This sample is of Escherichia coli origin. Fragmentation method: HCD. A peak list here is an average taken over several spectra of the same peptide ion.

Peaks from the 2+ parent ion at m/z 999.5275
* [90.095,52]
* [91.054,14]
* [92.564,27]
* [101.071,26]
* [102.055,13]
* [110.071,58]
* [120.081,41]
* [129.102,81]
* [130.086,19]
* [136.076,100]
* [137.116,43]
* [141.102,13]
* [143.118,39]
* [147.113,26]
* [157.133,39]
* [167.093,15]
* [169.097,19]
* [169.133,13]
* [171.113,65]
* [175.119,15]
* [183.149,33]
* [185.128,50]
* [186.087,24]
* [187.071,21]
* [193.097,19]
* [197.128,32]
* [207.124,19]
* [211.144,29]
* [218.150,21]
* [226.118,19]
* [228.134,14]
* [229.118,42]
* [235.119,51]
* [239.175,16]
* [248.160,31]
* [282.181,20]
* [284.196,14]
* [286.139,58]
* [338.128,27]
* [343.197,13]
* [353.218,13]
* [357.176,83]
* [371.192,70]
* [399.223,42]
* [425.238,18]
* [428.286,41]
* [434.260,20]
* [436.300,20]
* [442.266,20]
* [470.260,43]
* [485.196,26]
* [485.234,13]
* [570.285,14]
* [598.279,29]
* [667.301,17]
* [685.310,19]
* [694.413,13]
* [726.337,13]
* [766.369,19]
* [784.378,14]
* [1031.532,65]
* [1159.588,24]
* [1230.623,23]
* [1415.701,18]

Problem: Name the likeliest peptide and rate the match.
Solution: VAIDAINAAGAPHCFLSVTK
Confidence in the match: 99%
Next best: nothing close

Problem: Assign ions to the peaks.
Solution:
y1+ 147.113
y2+ 248.160
y4+ 434.260
y6+ 694.413
y9+ 1031.532
y11+ 1159.588
y12+ 1230.623
y14+ 1415.701
b2+ 171.113
b3+ 284.196
b4+ 399.223
b5+ 470.260
y1-H2O+ 129.102
y1-NH3+ 130.086
a2+ 143.118
a5+ 442.266
internal GAP 226.118
internal PHC 338.128
internal AIDA 371.192
internal PHCF 485.196
internal PHCFL 598.279
internal PHCFLS 685.310
imm H 110.071
imm F 120.081

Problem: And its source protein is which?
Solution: Phospho-2-dehydro-3-deoxyheptonate aldolase, Phe-sensitive (aroG, P0AB91), residues 195 to 214.

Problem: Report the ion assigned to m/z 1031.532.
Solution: The signal at m/z 1031.532 corresponds to y9+, namely the last 9 residues (PHCFLSVTK), charge 1+.

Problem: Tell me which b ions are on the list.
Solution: b2, b3, b4 and b5.